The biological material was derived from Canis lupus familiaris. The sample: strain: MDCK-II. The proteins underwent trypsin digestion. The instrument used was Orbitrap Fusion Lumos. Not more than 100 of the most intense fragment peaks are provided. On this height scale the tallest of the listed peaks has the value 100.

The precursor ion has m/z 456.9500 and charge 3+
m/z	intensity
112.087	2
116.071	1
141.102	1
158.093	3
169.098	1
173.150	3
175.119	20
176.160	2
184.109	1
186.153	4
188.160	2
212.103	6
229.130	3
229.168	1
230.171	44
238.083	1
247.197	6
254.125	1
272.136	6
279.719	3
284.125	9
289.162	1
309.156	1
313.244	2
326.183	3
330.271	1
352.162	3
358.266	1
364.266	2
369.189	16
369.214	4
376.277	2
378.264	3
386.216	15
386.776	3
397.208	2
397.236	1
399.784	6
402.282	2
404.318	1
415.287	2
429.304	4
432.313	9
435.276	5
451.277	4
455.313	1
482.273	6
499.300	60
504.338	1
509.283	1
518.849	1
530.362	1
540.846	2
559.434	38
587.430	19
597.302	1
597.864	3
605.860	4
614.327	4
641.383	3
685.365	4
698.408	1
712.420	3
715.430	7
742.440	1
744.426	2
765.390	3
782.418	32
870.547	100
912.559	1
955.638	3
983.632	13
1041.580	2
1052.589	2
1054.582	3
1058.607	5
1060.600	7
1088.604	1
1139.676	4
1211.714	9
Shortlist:
#1 (+229.16)-K(+229.16)PADIPNR | confident, 99%
Modifications: a TMT 6/10/11-plex tag on the N-terminus and a TMT 6/10/11-plex tag on K1; Elemental formula: C55[13C]8H107N15[15N]2O16; Monoisotopic mass: 1367.8291 Da; Mass error: -0.7 ppm; Intensity explained: 75%; Observed mass: 1367.828 Da
Peaks accounted for:
m/z 175.12: y1
m/z 289.16: y2
m/z 386.22: y3
m/z 499.30: y4
m/z 614.33: y5
m/z 685.37: y6
m/z 782.42: y7
m/z 587.43: b1
m/z 378.26: b3++
m/z 870.55: b4
m/z 983.63: b5
m/z 540.85: b6++
m/z 597.86: b7++
m/z 158.09: y1-NH3
m/z 272.14: y2-NH3
m/z 369.19: y3-NH3
m/z 482.27: y4-NH3
m/z 597.30: y5-NH3
m/z 765.39: y7-NH3
m/z 559.43: a1
m/z 955.64: a5
m/z 451.28: p-NH3+++
m/z 141.10: internal PA-CO
m/z 169.10: internal PA
m/z 184.11: internal PN-CO
m/z 212.10: internal PN
m/z 284.13: internal PAD
m/z 397.21: internal PADI
m/z 112.09: imm(R-NH3)
m/z 230.17: intact tag